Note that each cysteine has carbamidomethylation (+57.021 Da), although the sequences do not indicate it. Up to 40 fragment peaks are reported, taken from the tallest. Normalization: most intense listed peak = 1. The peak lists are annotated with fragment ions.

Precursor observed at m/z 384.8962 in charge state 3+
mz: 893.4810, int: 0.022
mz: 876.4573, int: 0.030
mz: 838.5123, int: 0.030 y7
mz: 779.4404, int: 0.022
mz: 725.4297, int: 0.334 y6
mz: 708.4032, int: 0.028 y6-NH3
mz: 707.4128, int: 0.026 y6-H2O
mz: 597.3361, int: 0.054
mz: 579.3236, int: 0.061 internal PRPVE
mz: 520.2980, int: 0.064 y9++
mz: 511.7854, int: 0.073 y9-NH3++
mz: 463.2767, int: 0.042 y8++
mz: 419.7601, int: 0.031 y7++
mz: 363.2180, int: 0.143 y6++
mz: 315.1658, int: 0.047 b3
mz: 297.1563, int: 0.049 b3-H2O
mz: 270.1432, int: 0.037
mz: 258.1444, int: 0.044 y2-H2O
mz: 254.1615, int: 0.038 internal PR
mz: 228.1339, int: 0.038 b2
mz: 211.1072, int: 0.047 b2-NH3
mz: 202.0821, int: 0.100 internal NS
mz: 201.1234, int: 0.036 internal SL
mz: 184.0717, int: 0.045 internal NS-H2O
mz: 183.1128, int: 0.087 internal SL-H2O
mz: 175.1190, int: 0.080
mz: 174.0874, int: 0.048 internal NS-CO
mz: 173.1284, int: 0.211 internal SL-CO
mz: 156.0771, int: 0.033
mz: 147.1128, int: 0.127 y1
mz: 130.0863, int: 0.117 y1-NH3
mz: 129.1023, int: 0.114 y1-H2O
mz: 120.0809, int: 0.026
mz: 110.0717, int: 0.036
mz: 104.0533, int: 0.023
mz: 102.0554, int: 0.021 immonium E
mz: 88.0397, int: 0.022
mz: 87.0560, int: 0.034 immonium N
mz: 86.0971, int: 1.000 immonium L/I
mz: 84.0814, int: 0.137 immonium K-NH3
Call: LNSLPRPVEK (confidence 99%)
Chemical formula: C51H89N15O15; Backbone bonds with an ion: 5 of 9; From protein: Type III secretion apparatus lipoprotein, YscJ/HrcJ family (MXAN_2439, Q1D9L4); Species: Myxococcus xanthus; Observed mass: 1151.667 Da; Order not shown by the fragments: P5-E9

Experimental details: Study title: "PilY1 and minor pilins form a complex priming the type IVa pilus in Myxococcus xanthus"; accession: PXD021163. Species of origin: Myxococcus xanthus DK 1622. Recorded for this sample: strain: DK1622 derivative. The proteins had been digested by trypsin. Instrument: Q Exactive.